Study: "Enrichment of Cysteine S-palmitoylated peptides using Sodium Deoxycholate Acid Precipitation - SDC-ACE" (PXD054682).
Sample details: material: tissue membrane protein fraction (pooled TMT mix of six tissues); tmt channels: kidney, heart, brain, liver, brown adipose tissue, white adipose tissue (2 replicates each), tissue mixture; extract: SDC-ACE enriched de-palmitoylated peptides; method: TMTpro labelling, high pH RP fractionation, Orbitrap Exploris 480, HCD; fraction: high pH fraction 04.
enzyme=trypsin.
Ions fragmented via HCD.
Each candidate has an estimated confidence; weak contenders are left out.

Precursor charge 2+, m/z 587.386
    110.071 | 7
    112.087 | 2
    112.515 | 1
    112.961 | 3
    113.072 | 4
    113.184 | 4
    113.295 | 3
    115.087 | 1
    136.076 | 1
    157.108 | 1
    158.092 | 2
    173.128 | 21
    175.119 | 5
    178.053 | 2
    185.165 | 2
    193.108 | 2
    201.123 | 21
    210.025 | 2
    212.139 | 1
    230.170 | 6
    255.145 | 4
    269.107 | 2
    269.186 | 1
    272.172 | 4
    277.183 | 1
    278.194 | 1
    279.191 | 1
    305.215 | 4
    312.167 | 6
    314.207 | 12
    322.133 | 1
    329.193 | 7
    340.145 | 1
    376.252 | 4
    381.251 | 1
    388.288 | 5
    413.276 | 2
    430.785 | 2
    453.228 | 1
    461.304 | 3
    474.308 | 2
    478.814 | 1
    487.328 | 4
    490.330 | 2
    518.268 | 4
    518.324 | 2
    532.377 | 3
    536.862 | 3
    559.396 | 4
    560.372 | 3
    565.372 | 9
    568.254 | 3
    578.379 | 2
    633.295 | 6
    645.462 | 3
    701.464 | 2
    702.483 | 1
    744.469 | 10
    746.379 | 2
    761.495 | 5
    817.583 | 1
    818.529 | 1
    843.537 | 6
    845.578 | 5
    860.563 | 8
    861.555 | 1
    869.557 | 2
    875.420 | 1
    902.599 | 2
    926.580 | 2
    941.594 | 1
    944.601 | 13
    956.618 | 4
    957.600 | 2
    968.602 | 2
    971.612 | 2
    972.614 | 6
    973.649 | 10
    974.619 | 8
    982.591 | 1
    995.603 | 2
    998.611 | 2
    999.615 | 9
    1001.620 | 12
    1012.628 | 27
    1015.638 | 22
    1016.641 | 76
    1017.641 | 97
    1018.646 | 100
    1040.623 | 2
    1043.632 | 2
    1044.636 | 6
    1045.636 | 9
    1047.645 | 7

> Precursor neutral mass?
Evaluating 2 × (m/z − 1.00728) gives 1172.757 Da.

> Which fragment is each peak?
mz,ion
112.09,imm. R-NH3
157.11,y1-H2O
158.09,y1-NH3
173.13,a2
175.12,y1
201.12,b2
255.15,y2-NH3
272.17,y2
305.22,cleaved tag
312.17,y3-NH3
314.21,b3
329.19,y3
381.25,y4²⁺
413.28,b4
430.79,y5²⁺
478.81,y6-NH3²⁺
487.33,y6²⁺
536.86,y7²⁺
578.38,parent-H2O²⁺
645.46,internal IVK(tmtpro)
702.48,internal IVK(tmtpro)G
744.47,y4-NH3
761.50,y4
817.58,a5
843.54,y5-NH3
845.58,b5
860.56,y5
902.60,b6
956.62,y6-NH3
973.65,y6

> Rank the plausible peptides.
TVIVK(tmtpro)GPR
Match probability: 99%

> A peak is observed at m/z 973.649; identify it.
Ion y6 is the peak at m/z 973.649: the last 6 residues (IVKGPR), charge 1+.

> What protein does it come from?
Large ribosomal subunit protein uL6 (Rpl9, P51410, Mus musculus), residues 24 to 31; the same sequence is also encoded elsewhere (other genes: 1).

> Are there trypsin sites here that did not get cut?
The number of missed sites is 1: after K5.